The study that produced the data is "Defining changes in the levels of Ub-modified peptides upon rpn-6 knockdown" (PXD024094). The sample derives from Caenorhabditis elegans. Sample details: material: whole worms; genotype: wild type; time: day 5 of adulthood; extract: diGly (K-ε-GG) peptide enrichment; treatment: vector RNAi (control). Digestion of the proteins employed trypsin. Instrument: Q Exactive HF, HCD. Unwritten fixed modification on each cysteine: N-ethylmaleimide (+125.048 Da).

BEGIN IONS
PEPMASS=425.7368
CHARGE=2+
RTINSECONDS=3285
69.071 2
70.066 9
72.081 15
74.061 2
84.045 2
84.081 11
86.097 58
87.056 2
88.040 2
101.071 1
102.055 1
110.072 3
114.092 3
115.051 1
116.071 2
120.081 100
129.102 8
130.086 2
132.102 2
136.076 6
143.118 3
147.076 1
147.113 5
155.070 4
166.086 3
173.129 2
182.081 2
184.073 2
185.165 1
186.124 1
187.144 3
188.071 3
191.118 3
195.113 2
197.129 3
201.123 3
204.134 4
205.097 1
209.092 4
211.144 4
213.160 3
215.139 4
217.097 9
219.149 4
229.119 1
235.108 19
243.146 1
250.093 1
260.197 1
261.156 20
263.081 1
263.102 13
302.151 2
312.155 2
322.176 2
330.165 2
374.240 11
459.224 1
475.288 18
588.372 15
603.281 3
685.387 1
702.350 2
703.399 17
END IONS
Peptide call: FDITIGGK
Est. probability: 99%
Could also be: none found
Formula: C39H63N9O12; Monoisotopic mass: 849.4596 Da; Explained intensity: 75%; Termini: one end was not made by the enzyme
Annotated peaks: imm T (74.061); imm K-NH3 (84.081); imm L/I (86.097); internal-GG-CO (87.056); imm D (88.040); internal-GG (115.051); imm F (120.081); y1-H2O (129.102); y1-NH3 (130.086); y1 (147.113); y2-H2O (186.124); internal-IT-CO (187.144); internal-IT-H2O (197.129); internal-DI-CO (201.123); y2 (204.134); internal-IT (215.139); internal-DI (229.119); a2 (235.108); y3-H2O (243.146); y3 (261.156); b2 (263.102); internal-DIT-H2O (312.155); internal-DIT (330.165); y4 (374.240); b4-H2O (459.224); y5 (475.288); y6 (588.372); y7-H2O (685.387); y7 (703.399)